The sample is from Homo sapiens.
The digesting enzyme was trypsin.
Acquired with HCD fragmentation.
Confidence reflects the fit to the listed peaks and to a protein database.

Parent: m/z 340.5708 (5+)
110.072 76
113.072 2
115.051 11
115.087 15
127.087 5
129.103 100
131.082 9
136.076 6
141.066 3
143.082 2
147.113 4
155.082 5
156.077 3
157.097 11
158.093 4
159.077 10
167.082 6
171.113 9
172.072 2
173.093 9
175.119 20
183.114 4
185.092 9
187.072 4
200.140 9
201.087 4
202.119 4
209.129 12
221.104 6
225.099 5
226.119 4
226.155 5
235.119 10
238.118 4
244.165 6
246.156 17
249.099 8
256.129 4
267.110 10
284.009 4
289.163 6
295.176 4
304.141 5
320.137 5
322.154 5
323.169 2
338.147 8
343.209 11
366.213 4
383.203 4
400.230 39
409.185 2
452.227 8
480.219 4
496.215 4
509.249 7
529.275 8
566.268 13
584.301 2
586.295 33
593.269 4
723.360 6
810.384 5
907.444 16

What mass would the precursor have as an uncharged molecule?
Evaluating 5 × (m/z − 1.00728) gives 1697.818 Da.

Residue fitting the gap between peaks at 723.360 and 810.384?
The spacing comes out at 87.024. That corresponds to serine (S), residue mass 87.032.

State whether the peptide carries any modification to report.
No modifications to list.

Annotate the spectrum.
175.119  y1 +R
246.156  y2 +A
343.209  y3 +P
400.230  y4 +G
529.275  y5 +E
586.295  y6 +G
723.360  y7 +H
810.384  y8 +S
907.444  y9 +P
200.140  b2 +AK
158.093  y1-NH3
383.203  y4-NH3
183.114  b2-NH3
366.213  b4-H2O
226.119  int(GPA)
238.118  int(PSA-H2O)
256.129  int(PSA)
304.141  int(HPS-H2O)
320.137  int(AEH-H2O)
322.154  int(HPS)
338.147  int(AEH)
409.185  int(AAEH)
593.269  int(PSAAEH)
110.072  H immonium

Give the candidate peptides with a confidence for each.
1. AKPSAAEHPSHGEGPAR (confidence 99%)

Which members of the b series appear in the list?
b2.